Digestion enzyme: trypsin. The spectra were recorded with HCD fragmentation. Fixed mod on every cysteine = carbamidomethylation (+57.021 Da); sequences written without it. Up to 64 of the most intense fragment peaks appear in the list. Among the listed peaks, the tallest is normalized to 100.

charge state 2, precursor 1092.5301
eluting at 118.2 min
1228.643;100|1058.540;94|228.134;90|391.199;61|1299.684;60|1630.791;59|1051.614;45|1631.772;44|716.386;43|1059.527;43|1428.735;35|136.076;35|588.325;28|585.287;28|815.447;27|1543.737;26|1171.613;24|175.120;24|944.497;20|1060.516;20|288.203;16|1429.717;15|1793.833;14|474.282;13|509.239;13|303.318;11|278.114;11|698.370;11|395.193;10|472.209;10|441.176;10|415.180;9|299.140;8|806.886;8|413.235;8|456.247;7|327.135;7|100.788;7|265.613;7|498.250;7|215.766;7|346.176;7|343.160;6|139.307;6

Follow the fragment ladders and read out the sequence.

Precursor m/z = 1092.5301, charge = 2+, neutral mass = 2183.046 Da.

y series, C-terminal end first, starting from the mass of water plus a proton (19.018):
y1 175.120: +156.102 = R
y2 288.203: +113.083 = L/I
y3 474.282: +186.079 = W
y4 588.325: +114.043 = N
y5 716.386: +128.061 = Q
y6 815.447: +99.061 = V
y7 944.497: +129.050 = E
y8 1058.540: +114.043 = N
y9 1171.613: +113.073 = L/I
y10 1228.643: +57.030 = G
y11 1299.684: +71.041 = A
y12 1428.735: +129.051 = E
y14 1630.791: +202.056 = maybe D + S; order not shown
Step from the final y ion to the whole peptide (MH+): 553.26 = a gap, not read here

With a proton (1.007) as the starting point, the b ladder from the N-terminus reads:
b2 228.134: +227.127 = maybe A + R, or L/I + N, or Q + V; order not shown
b3 391.199: +163.065 = Y

The complement of y 1630.791 lies 163.07 from b 391.199: Y

So far the sequence reads {227.127}YY{202.056}EAGLNEVQNWLR, with masses in place of the unread parts. L is written for L/I.

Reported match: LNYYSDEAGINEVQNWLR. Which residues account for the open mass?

Gap 227.127 -> LN (227.127)
Gap 202.056 -> SD (202.059)
The whole peptide comes to 2183.028 Da, against 2183.046 measured.

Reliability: 90%
Ion assignments: imm. Y 136.076, y1 175.120, b2 228.134, NY internal 278.114, y2 288.203, YY-28 internal 299.140, YY internal 327.135, NEV internal 343.160, b3 391.199, NYY internal 441.176, INEV internal 456.247, y3 474.282, y4 588.325, y5 716.386, y14-18^2+ 806.886, y6 815.447, y7 944.497, y8 1058.540, y9 1171.613, y10 1228.643, y11 1299.684, y12 1428.735, y13 1543.737, y14 1630.791, y15 1793.833